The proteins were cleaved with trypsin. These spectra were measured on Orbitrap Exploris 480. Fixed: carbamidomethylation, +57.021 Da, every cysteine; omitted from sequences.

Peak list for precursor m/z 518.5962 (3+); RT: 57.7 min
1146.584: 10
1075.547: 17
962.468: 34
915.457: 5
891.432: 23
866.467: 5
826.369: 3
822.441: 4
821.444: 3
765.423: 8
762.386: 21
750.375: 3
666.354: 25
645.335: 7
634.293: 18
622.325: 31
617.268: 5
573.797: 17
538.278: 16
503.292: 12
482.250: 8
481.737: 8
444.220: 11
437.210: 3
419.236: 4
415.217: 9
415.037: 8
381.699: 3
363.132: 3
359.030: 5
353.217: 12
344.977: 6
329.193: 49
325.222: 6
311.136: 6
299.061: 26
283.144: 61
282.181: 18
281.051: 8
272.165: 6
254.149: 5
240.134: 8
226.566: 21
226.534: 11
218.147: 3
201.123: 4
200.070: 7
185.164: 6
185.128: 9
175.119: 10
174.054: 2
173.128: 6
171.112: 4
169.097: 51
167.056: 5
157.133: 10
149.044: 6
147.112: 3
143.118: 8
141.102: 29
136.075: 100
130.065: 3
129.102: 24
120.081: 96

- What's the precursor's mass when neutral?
  It comes to 1552.767 Da, via (m/z − 1.00728) × 3.

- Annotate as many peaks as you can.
  imm. Y at 136.075 | imm. F at 120.081 | a2 at 283.144 | int PA at 169.097 | y3 at 329.193 | y8 at 962.468 | y11^2+ at 622.325 | int PA-28 at 141.102 | y7 at 891.432 | y6 at 762.386 | int PAL at 282.181 | y5 at 634.293 | y10^2+ at 573.797 | y9 at 1075.547 | y9^2+ at 538.278 | int PALA at 353.217 | y4 at 444.220 | int AL-28 at 157.133 | y10 at 1146.584 | y1 at 175.119 | y11^3+ at 415.217 | int AL at 185.128 | y8^2+ at 481.737 | b6-18 at 645.335 | b2 at 311.136 | y5-17 at 617.268 | y6^2+ at 381.699 | y7-18^2+ at 437.210 | int W(+3.99)DG at 363.132

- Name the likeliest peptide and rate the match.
  FYPALAEKW(+3.99)DGPR
Reliability: good